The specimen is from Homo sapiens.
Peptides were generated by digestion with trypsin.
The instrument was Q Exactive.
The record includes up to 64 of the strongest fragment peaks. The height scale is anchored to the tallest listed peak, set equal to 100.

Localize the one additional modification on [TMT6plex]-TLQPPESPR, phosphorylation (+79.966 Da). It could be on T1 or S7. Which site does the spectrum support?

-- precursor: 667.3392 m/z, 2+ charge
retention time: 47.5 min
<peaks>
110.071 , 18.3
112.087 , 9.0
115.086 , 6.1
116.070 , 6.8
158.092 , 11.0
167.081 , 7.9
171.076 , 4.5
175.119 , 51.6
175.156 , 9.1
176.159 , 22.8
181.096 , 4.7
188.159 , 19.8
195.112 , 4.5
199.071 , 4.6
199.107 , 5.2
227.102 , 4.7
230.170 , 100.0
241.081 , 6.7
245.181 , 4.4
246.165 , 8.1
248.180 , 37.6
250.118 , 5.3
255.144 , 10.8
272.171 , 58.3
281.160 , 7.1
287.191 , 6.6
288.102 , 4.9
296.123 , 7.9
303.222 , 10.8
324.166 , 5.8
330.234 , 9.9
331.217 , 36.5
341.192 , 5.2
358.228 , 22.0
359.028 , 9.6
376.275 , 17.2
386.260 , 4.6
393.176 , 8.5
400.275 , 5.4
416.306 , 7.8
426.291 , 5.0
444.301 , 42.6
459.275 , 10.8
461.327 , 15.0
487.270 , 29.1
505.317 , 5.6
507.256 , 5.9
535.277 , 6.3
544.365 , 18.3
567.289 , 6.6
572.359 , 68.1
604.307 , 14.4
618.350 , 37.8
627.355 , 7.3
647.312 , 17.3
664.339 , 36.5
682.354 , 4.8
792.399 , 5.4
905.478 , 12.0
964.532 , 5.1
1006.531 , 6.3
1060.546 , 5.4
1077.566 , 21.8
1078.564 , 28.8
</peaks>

The modification must be on S7, not on T1, to fit b1 at 331.217, b2 at 444.301 and b3 at 572.359. The location is S7: [TMT6plex]-TLQPPES[Phospho]PR.

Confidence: 0.99
Annotation: imm. R-NH3 = 112.087, y1-NH3 = 158.092, y1 = 175.119, internal PP = 195.112, internal PE-CO = 199.107, internal PE = 227.102, intact tag = 230.170, y2-NH3 = 255.144, y2 = 272.171, a1 = 303.222, b1 = 331.217, y3-H3PO4 = 341.192, a2 = 416.306, b2-H2O = 426.291, b2 = 444.301, a3 = 544.365, y5-H3PO4 = 567.289, b3 = 572.359, precursor-H3PO4²⁺ = 618.350, y6-H3PO4 = 664.339, y7-H3PO4 = 792.399, y8-H3PO4 = 905.478, b7-H3PO4 = 964.532